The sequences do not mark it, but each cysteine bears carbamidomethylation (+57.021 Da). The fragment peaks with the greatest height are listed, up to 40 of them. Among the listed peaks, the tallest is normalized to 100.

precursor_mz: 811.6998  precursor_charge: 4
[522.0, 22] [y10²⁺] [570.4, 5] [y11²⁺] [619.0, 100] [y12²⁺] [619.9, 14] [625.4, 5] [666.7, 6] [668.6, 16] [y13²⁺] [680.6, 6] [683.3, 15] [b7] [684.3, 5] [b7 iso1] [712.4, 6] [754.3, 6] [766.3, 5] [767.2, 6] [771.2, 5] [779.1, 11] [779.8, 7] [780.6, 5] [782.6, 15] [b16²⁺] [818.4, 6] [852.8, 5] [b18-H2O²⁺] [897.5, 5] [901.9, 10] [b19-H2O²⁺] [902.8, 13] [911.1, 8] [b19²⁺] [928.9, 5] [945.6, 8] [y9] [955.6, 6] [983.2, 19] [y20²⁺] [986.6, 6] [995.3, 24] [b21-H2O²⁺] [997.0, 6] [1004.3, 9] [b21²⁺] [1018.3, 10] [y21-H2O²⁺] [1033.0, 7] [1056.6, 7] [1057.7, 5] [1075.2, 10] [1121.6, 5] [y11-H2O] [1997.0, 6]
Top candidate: VGSLNIVPTPLVSTNAASVSVPPPPPPPPPSTR picked at isotope +1 - probable
Modifications: none
Monoisotopic mass: 3241.7711 Da
Intensity explained: 63%
Backbone bonds with an ion: 9 of 32
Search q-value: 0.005
Precursor neutral mass: 3242.770 Da (M+1 peak)

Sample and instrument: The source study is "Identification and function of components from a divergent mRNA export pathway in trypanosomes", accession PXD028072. Source organism: Trypanosoma cruzi Dm28c. Experimental condition: strain: Dm28c; treatment: pull-down bait TcSub2. Peptides were generated by digestion with trypsin. Mass spectrometer used: LTQ Orbitrap XL ETD. Fragments were measured at unit resolution, so match them within 0.5 m/z.